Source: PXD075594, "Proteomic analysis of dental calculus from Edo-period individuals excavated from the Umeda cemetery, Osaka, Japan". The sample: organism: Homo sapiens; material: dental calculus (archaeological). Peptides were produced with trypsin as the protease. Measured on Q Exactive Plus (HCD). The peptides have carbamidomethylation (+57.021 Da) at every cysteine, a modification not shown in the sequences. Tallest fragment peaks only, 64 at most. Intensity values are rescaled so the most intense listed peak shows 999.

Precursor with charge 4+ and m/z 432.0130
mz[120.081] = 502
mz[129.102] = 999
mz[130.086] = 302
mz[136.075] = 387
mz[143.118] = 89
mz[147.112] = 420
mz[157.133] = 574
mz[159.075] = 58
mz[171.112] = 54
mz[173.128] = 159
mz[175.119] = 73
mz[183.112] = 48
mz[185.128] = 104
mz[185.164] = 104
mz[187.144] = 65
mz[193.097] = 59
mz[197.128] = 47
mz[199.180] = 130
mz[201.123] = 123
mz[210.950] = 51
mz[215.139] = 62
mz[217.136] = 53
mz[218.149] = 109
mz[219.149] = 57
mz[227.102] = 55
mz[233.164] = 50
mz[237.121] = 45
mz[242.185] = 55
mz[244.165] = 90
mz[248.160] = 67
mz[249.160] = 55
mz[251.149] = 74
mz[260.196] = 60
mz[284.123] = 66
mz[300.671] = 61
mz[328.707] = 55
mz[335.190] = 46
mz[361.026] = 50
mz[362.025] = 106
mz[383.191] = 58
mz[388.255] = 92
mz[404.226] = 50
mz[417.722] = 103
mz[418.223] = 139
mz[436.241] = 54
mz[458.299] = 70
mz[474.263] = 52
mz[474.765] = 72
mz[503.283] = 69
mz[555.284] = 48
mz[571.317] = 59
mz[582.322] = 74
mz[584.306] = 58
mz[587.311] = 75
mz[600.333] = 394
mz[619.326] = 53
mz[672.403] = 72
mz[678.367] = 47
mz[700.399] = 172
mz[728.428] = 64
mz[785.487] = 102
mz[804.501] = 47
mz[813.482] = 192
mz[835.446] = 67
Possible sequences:
1) ALERTLSIIKPDAVAK (firm, 99%)
Chemical formula: C77H137N21O23 | Matched intensity: 45% | Bonds covered: 8 of 15 | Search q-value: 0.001
Fragment ions: 147.112: y1, 218.149: y2, 388.255: y4, 503.283: y5, 600.333: y6, 300.671: y6^2, 728.428: y7, 185.128: b2, 571.317: b5, 129.102: y1-H2O, 130.086: y1-NH3, 201.123: y2-NH3, 582.322: y6-H2O, 157.133: a2, 284.123: PDA internal, 383.191: PDAV internal